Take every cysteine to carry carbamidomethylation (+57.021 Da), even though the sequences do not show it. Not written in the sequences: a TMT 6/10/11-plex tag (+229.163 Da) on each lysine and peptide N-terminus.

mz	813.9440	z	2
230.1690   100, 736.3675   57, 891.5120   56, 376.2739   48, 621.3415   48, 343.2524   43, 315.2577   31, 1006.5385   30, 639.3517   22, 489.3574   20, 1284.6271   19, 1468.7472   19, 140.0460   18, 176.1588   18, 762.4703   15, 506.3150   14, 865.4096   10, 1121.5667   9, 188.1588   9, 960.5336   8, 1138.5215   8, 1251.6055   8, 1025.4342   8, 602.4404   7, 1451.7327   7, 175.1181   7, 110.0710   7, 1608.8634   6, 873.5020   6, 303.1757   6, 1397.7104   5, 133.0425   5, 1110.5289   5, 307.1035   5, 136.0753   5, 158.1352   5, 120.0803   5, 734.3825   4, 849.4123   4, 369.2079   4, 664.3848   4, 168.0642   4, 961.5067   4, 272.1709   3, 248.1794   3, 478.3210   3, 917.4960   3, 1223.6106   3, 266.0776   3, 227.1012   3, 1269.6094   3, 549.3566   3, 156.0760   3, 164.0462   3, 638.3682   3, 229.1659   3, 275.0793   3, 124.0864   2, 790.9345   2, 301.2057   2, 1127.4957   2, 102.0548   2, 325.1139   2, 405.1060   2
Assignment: IYDN[+0.9840]ECLLK - near certain
Monoisotopic mass: 1625.8740 Da
Precursor error: -0.4 ppm
Backbone bonds with an ion: 8 of 8
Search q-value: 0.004
Observed mass: 1625.873 Da
Order taken from the database: none
Explained peaks: imm(E) (102.0548) | imm(C(cam)) (133.0425) | imm(Y) (136.0753) | tag ion (230.1690) | a1 (315.2577) | b1 (343.2524) | y1 (376.2739) | internal-N[+0.9840]EC (405.1060) | a2 (478.3210) | y2 (489.3574) | b2 (506.3150) | y3 (602.4404) | b3 (621.3415) | b4 (736.3675) | y4 (762.4703) | b5 (865.4096) | y5-H2O (873.5020) | y5 (891.5120) | y6 (1006.5385) | b6 (1025.4342) | a7 (1110.5289) | y7 (1121.5667) | b7 (1138.5215) | a8 (1223.6106) | b8 (1251.6055) | y8 (1284.6271)

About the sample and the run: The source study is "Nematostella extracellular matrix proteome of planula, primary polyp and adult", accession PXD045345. Source organism: Nematostella vectensis. Sample details: material: decellularized mesoglea (extracellular matrix). The proteins underwent trypsin digestion. Spectra were acquired on Q Exactive.